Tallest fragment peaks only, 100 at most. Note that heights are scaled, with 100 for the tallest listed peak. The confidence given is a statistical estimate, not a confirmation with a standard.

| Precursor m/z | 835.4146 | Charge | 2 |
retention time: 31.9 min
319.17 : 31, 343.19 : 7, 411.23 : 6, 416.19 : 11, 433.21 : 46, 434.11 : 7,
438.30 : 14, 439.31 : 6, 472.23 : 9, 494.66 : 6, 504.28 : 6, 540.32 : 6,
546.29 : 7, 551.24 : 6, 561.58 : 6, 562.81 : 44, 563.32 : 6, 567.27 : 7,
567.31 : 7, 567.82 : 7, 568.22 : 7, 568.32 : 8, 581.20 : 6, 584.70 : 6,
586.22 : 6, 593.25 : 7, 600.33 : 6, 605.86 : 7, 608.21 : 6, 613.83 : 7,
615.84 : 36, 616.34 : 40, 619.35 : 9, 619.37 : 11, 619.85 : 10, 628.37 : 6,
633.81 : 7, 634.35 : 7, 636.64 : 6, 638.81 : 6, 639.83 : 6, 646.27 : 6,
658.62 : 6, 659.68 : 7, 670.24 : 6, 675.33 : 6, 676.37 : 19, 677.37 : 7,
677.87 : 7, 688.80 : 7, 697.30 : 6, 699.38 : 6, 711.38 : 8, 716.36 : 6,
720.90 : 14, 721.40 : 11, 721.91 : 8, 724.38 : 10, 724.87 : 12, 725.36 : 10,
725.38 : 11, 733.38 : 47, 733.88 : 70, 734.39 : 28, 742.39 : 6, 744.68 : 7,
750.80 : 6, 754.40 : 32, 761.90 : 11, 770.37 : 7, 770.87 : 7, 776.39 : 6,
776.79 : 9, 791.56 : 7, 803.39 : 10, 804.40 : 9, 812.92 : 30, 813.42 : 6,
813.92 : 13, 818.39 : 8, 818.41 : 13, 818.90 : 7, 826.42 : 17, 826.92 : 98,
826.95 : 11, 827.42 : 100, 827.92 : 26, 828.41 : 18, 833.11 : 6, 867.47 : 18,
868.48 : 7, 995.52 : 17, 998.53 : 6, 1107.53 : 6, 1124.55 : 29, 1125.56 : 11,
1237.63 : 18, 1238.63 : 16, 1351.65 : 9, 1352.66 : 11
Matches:
1) TGNPRLDLQEINNW, confident
Modified residues: none; Formula: C72H112N22O24; Error: -4.4 ppm; Explained intensity: 31%; Bonds covered: 8 of 13; Organism: Homo sapiens
Peaks accounted for:
mz,ion
319.17,y2
416.19,y3-NH3
433.21,y3
434.11,y3 M+1
546.29,y4
562.81,b10²⁺
619.37,b11²⁺
675.33,y5
676.37,b12²⁺
699.38,y11²⁺
733.38,b13²⁺
754.40,b7
803.39,y6
826.42,p-H2O²⁺
867.47,b8
868.48,b8 M+1
995.52,b9
1107.53,b10-NH3
1124.55,b10
1125.56,b10 M+1
1237.63,b11
1238.63,b11 M+1
1351.65,b12

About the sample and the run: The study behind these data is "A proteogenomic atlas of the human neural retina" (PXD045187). Sample origin: Homo sapiens. Experimental condition: material: neural retina; clinical group: healthy (no visual impairment). Digest: chymotrypsin. Data were collected on timsTOF Pro 2. Fragment tolerance: 0.5 m/z.